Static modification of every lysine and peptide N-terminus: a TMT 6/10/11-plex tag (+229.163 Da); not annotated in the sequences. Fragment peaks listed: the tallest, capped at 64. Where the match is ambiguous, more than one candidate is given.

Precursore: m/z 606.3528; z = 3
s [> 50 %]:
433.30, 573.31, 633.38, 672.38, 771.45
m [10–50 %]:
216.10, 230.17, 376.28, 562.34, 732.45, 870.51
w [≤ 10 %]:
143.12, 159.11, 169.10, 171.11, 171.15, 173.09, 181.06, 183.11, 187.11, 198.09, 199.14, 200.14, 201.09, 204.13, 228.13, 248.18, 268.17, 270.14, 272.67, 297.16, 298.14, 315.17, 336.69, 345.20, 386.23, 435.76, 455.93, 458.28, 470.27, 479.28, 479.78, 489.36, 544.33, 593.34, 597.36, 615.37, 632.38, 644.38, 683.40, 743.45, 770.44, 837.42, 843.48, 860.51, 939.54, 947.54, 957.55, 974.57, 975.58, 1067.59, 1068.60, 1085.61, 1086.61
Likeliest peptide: DLDVVVSQVAEGK
Match probability: 0.99
Alternative assignments: -
PTMs: only the fixed ones
Chemical formula: C74[13C]8H139N17[15N]2O26
Share of listed intensity explained: 92%
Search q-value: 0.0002
Neutral mass: 1816.037 Da
Residues the ladder does not order: none
Fragment matches: b5 (771.45), b4 (672.38), y4 (633.38), y2 (433.30), b3 (573.31), y3 (562.34), b6 (870.51), y5 (732.45), int SQ (216.10), cleaved tag (230.17), y1 (376.28), b7-H2O (939.54), int VSQ (315.17), a5 (743.45), y3-H2O (544.33), b7 (957.55), y7 (947.54), b1 (345.20), int VS (187.11), a4 (644.38), b8-H2O M+1 (1068.60), b8 M+1 (1086.61), b8 (1085.61), b8-H2O (1067.59), b2 (458.28), int VS-H2O (169.10), int VSQ-H2O (297.16), y4-H2O (615.37), int AE (201.09), y6 (860.51), y6-NH3 (843.48), int QV-CO (200.14), int VA (171.11), int AE-CO (173.09), int VA-CO (143.12), int SQ-H2O (198.09), int VV (199.14), y3-H2O 2+ (272.67), int QV (228.13), int VV-CO (171.15), int VS-CO (159.11)

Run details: The biological source of the sample is Drosophila melanogaster. Recorded for this sample: run type: fraction series; strain: w1118; material: thorax (skeletal muscle), male; mixed conditions: age 1 week and 8 weeks; fraction: 15. Proteins were cut into peptides with trypsin. MS2 spectra: HCD, acquired on Orbitrap Fusion.